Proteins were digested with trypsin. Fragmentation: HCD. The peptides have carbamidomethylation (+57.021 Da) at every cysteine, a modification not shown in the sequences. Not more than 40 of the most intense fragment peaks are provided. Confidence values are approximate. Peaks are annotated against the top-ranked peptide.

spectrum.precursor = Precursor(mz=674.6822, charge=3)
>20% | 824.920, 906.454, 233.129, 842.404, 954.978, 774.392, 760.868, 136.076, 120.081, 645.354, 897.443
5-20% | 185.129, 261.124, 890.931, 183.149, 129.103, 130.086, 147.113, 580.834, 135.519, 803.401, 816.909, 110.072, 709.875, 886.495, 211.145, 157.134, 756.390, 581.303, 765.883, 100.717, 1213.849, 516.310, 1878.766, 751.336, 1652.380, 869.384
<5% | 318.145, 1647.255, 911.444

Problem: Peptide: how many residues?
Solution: Number of residues: 16.

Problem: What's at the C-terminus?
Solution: The residue is lysine (K).

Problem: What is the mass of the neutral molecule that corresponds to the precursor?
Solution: Result 2021.025 Da; calc: (m/z − 1.00728) × 3.

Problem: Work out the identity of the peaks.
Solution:
y_1	147.113
y_8++	516.310
y_9++	580.834
y_10++	645.354
y_11++	709.875
y_12++	774.392
y_13++	824.920
y_14++	906.454
y_15++	954.978
b_2	211.145
y_1-H2O	129.103
y_1-NH3	130.086
y_2-NH3	261.124
y_12-NH3++	765.883
y_14-H2O++	897.443
a_2	183.149
immonium Y	136.076

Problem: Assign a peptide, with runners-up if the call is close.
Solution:
  LPYTEEEEQLSRRIMK (prob. 0.99)

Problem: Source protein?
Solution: Pyrethroid hydrolase Ces2e (Ces2e, Q8BK48), residues 474 to 489.

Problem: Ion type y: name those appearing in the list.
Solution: y1, y8, y9, y10, y11, y12, y13, y14 and y15.

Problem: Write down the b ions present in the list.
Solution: b2.

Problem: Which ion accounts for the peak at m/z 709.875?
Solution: m/z 709.875 is identified as y_11++, representing the last 11 residues (EEEQLSRRIMK), charge 2+.